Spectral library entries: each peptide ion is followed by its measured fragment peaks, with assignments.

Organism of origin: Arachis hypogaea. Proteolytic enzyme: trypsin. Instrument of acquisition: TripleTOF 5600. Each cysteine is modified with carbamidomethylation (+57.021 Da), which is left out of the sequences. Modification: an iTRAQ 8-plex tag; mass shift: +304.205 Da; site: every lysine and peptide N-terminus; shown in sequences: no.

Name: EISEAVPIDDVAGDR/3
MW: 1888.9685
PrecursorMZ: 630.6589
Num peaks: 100
102.0584 3
110.0726 7
136.0761 6
139.0871 3
141.0979 4
143.1028 7
145.1133 4
147.1127 6
149.1189 3
158.0946 8 y1-NH3
175.1212 30 y1
183.1511 41 int. PI-CO
185.0946 3
199.0744 9
201.1846 11
203.1853 4
205.1932 5
211.1447 9 int. PI
215.1037 3 int. DV
217.0863 6
219.1936 7
221.1971 3
223.2025 3
231.0653 4
244.0925 3 int. AGD
273.1220 6 y2-NH3
304.2273 4
305.2068 6
308.6845 3
312.1261 3
323.2225 3
326.1699 8 int. PID
326.1859 4
330.1282 6 int. DDV
330.1444 13 y3-NH3
344.1456 7 int. IDD
347.1657 6 y3
362.2285 4
401.1745 18 y4-NH3
406.2567 7 a1
418.2024 13 y4
418.2173 7
423.1902 3
433.2624 4
434.2518 100 b1
439.2139 3
441.1989 23 int. PIDD
451.3137 6
468.2772 6
468.2954 3
469.2674 4
479.2302 7 y9++
512.2585 5
517.2747 49 y5
517.3100 3
519.3342 9 a2
540.2662 3 int. PIDDV
547.3295 48 b2
547.3590 6
606.3703 3 a3
616.3495 30 b3-H2O
616.3788 8
632.3009 27 y6
632.3249 9
633.2910 4
634.3568 13
634.3779 11 b3
634.3964 3
678.4114 3
730.3067 4 y7-NH3
735.4020 11
735.4233 11 a4
745.3889 15
745.4061 4 b4-H2O
745.4198 7
747.2903 7
747.3249 48 y7
748.3598 4
753.4016 3
762.4122 5
763.3997 58
763.4263 51 b4
764.3839 7
806.4509 8 a5
806.4826 4
833.4338 3
834.4447 62 b5
834.4725 16
835.4301 9
860.3781 11
860.4155 18 y8
860.4586 3
900.4977 5
933.4978 10
933.5433 5
939.4510 3 y9-H2O
957.4412 53
957.4724 66 y9
957.4816 6
957.5100 11
ID confidence: 99%